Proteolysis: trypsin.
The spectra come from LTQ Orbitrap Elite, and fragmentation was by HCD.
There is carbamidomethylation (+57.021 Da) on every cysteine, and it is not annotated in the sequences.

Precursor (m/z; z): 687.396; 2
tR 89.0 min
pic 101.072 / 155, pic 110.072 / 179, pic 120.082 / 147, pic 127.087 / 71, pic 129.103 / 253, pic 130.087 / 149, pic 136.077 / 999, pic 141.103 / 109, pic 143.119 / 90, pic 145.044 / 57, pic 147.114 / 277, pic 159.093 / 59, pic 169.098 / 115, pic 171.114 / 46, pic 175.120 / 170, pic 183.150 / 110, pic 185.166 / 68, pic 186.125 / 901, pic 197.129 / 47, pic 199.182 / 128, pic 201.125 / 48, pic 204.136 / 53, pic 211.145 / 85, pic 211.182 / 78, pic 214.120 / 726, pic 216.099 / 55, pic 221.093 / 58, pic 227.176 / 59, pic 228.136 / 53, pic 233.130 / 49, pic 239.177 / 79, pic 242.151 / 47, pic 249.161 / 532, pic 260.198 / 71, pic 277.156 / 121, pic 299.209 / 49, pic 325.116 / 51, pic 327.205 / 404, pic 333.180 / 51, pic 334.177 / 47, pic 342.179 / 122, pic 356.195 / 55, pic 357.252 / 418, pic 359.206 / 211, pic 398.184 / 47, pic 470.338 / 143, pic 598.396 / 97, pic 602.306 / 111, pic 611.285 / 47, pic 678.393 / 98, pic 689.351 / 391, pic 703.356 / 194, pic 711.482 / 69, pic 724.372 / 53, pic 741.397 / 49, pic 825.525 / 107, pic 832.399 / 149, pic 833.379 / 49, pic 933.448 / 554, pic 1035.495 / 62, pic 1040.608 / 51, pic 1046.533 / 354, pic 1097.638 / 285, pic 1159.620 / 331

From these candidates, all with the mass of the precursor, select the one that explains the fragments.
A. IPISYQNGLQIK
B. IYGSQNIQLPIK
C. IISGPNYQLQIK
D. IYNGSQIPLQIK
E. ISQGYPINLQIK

Answer: B
The matched b and y ions number 3 for A, 11 for B, 3 for C, 6 for D and 4 for E.

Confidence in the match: high
Matched peaks: 101.07 [Q immonium], 129.10 [y1-H2O], 130.09 [y1-NH3], 136.08 [Y immonium], 147.11 [y1], 249.16 [a2], 260.20 [y2], 277.16 [b2], 334.18 [b3], 356.20 [internal QNI], 357.25 [y3], 470.34 [y4], 598.40 [y5], 678.39 [precursor-H2O^2], 711.48 [y6], 825.53 [y7], 1040.61 [y9], 1097.64 [y10]
Probable second peptide in the scan: NVLITETGWPSR, 2+, precursor 686.87. Ions: 175.12 [y1], 214.12 [b2], 327.21 [b3], 359.21 [y3], 602.31 [y5], 703.36 [y6], 832.40 [y7], 933.45 [y8], 1046.53 [y9], 1159.62 [y10]